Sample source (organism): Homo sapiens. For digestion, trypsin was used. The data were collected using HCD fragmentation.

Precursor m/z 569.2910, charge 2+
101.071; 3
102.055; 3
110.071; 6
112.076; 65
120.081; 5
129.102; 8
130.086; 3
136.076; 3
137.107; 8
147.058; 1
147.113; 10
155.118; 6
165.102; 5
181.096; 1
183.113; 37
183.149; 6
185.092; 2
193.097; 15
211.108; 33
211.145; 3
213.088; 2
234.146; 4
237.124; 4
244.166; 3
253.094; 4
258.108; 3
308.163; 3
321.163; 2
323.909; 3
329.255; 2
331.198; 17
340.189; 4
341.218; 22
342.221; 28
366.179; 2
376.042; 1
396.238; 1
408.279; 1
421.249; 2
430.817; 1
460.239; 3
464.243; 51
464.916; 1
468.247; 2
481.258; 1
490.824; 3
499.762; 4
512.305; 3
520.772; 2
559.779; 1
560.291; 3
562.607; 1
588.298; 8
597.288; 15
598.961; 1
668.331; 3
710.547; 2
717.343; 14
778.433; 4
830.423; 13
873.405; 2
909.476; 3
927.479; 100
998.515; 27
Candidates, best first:
1. [Acetyl]-PAPIEQEPSK: 99%
Modified residues: acetylation on the N-terminus; Mass error: -3.4 ppm; From protein: Serine--tRNA ligase, cytoplasmic (SARS1, P49591); Residues: 473-482
Fragment ions: {"927.48": "y8", "112.08": "a1", "464.24": "y8++", "183.11": "a2", "211.11": "b2", "998.52": "y9", "331.20": "y3", "597.29": "internal PIEQE", "193.10": "b2-H2O", "717.34": "y6", "830.42": "y7", "147.11": "y1", "588.30": "y5", "129.10": "y1-H2O", "183.15": "internal PI-CO", "499.76": "y9++", "340.19": "internal PIE", "234.15": "y2", "909.48": "y8-H2O", "130.09": "y1-NH3", "101.07": "immonium Q", "211.15": "internal PI", "560.29": "precursor-H2O++", "460.24": "y4", "102.06": "immonium E", "258.11": "internal EQ", "308.16": "b3", "468.25": "internal PIEQ", "185.09": "internal PS", "421.25": "b4"}